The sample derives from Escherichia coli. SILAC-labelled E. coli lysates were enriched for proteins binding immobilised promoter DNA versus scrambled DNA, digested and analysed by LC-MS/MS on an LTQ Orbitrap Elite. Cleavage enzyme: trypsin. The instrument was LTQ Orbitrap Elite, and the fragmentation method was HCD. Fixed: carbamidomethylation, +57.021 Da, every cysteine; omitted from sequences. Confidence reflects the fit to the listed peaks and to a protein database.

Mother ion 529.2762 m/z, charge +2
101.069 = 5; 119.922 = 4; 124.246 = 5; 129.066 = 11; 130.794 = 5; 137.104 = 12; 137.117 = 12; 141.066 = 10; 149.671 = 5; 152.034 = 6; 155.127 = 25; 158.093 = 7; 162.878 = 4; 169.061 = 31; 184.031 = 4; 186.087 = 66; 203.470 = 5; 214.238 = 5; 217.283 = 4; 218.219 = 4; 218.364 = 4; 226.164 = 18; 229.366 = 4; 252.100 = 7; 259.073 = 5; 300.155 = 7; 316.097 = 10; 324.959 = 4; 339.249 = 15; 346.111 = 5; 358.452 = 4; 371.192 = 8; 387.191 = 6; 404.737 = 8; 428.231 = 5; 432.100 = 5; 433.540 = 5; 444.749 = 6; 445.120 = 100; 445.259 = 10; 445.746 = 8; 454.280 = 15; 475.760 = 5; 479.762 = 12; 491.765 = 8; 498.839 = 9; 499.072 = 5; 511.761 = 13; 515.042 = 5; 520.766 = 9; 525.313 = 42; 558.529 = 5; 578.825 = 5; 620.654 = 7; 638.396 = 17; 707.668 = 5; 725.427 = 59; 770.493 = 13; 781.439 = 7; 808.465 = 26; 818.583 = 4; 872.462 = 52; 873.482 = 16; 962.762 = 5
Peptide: GQM(ox)SLADLAK(+8), probability 0.99
Mods: oxidation on M3 and a heavy SILAC label on K10
Elemental formula: C37[13C]6H76N10[15N]2O16S
Bonds covered: 7 of 9
Source protein: Xylose isomerase (xylA, Q7A9X4)
Location: 401-410
Measured neutral mass: 1056.538 Da
Order taken from the database: G1-Q2, A6-D7
Fragment matches: {"y1": 155.127, "y2": 226.164, "y3": 339.249, "y5": 525.313, "y6": 638.396, "y7": 725.427, "y8": 872.462, "b2": 186.087, "y1-H2O": 137.117, "y8-CH4SO": 808.465, "b2-NH3": 169.061, "b3-NH3": 316.097, "a2": 158.093, "precursor-NH3++": 520.766, "int. LAD": 300.155, "int. ADLA": 371.192, "imm Q": 101.069}